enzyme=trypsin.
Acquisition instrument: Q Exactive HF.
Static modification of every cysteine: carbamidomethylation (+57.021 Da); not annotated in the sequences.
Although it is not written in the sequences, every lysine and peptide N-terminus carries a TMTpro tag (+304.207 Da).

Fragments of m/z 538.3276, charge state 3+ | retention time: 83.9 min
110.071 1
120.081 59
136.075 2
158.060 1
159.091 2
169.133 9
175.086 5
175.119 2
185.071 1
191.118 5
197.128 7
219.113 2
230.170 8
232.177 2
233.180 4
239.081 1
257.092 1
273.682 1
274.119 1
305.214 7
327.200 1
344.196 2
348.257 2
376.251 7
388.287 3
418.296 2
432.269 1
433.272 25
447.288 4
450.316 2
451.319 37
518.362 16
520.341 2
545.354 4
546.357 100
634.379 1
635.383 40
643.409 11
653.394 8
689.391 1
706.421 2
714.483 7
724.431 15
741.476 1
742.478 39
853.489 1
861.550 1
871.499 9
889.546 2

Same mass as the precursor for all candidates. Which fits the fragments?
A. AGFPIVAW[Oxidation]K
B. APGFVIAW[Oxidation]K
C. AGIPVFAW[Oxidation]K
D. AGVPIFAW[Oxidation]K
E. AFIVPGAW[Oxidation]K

(C)
How many b and y ions match? 7 for A, 6 for B, 11 for C, 9 for D and 6 for E.

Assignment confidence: probable, 90%
Peak labels:
m/z 546.357: b3
m/z 120.081: imm F
m/z 635.383: y2-H2O
m/z 742.478: b5
m/z 451.319: y1
m/z 433.272: b2
m/z 518.362: a3
m/z 724.431: y3
m/z 643.409: b4
m/z 871.499: y4
m/z 169.133: internal PV-CO
m/z 653.394: y2
m/z 714.483: a5
m/z 376.251: b1
m/z 305.214: cleaved tag
m/z 197.128: internal PV
m/z 191.118: internal FA-CO
m/z 348.257: a1
m/z 219.113: internal FA
m/z 706.421: y3-H2O
m/z 889.546: b6
m/z 344.196: internal PVF
m/z 159.091: imm W
m/z 327.200: y2(2+)
m/z 853.489: y4-H2O
m/z 274.119: internal AW[Oxidation]
m/z 861.550: a6